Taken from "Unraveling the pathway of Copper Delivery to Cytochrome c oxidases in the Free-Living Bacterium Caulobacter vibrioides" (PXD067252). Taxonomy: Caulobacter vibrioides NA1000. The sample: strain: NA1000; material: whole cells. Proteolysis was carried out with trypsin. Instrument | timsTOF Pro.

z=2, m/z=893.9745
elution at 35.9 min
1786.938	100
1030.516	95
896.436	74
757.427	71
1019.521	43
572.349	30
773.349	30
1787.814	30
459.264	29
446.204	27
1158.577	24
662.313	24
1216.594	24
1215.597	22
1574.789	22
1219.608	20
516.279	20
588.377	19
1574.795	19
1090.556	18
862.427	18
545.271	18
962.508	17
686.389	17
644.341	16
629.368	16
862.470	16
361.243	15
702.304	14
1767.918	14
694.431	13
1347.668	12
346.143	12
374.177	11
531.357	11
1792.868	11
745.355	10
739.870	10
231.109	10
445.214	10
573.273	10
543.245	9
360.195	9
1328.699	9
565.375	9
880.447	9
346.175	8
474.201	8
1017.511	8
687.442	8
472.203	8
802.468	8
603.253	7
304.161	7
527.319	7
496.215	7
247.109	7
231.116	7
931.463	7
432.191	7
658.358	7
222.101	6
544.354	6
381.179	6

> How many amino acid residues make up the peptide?
Number of residues: 17.

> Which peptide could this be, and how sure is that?
IVVM[Oxidation]LGGAPASIQTEER
P(correct): 99%

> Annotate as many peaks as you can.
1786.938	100 prec
1030.516	95 y9
896.436	74 unassigned
757.427	71 b8
1019.521	43 unassigned
572.349	30 b5
773.349	30 unassigned
1787.814	30 unassigned
459.264	29 b4
446.204	27 unassigned
1158.577	24 y11
662.313	24 y5
1216.594	24 y12 iso1
1215.597	22 y12
1574.789	22 y15
1219.608	20 unassigned
516.279	20 unassigned
588.377	19 unassigned
1574.795	19 unassigned
1090.556	18 unassigned
862.427	18 y7
545.271	18 unassigned
962.508	17 unassigned
686.389	17 b7
644.341	16 unassigned
629.368	16 b6
862.470	16 unassigned
361.243	15 unassigned
702.304	14 unassigned
1767.918	14 unassigned
694.431	13 unassigned
1347.668	12 unassigned
346.143	12 unassigned
374.177	11 unassigned
531.357	11 unassigned
1792.868	11 unassigned
745.355	10 unassigned
739.870	10 unassigned
231.109	10 unassigned
445.214	10 unassigned
573.273	10 unassigned
543.245	9 unassigned
360.195	9 internal-VM[Oxidation]L
1328.699	9 unassigned
565.375	9 b6-CH4SO
880.447	9 unassigned
346.175	8 unassigned
474.201	8 unassigned
1017.511	8 unassigned
687.442	8 unassigned
472.203	8 unassigned
802.468	8 unassigned
603.253	7 unassigned
304.161	7 y2
527.319	7 unassigned
496.215	7 unassigned
247.109	7 unassigned
231.116	7 unassigned
931.463	7 unassigned
432.191	7 unassigned
658.358	7 unassigned
222.101	6 unassigned
544.354	6 a5
381.179	6 unassigned

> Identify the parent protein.
Aminopeptidase (CCNA_02933, A0A0H3CBT6), residues 181 to 197.

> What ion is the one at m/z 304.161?
Assignment for m/z 304.161: y2, i.e. the last 2 residues (ER), charge 1+.

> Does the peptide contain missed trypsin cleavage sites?
Missed cleavages: none.

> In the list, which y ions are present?
y2, y5, y7, y9, y11, y12 and y15.